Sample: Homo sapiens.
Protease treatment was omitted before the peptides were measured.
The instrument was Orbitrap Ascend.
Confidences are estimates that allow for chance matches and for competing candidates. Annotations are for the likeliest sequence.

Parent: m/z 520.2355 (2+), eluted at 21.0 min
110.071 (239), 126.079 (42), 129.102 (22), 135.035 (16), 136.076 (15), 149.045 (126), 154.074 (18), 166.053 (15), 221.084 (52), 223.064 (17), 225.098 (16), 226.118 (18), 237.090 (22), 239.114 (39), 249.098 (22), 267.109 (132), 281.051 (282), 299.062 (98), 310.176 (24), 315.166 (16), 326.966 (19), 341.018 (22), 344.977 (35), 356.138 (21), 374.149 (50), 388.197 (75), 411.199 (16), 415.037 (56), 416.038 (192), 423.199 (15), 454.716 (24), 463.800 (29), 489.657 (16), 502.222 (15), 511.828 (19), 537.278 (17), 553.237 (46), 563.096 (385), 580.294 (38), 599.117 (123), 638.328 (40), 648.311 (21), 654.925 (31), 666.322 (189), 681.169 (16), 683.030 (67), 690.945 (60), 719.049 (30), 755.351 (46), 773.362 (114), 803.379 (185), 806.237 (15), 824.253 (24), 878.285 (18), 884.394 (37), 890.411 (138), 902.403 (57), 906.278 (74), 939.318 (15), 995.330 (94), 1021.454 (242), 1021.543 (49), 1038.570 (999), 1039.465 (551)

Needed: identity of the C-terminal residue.
Methionine, symbol M.

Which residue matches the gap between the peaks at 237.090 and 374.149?
The match is histidine (H): gap 137.059, residue mass 137.059.

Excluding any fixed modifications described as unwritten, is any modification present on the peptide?
None to report.

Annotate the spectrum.
110.07,Imm-H
237.09,y2
239.11,a2
249.10,b2-18
267.11,b2
356.14,y3-18
374.15,y3
553.24,b5
638.33,a6
648.31,b6-18
666.32,b6
755.35,y7-18
773.36,y7
803.38,b7
884.39,y8-18
890.41,b8
902.40,y8
1039.47,precursor

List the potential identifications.
HETGQLHSM
Confidence: firm, 99%

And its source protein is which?
Pre-mRNA-processing factor 40 homolog B (PRPF40B, Q6NWY9), residues 505 to 513.

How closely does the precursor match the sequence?
Error +1.1 ppm vs. calculated m/z 520.2349.

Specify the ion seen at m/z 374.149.
m/z 374.149 represents y3, namely the last 3 residues (HSM), charge 1+.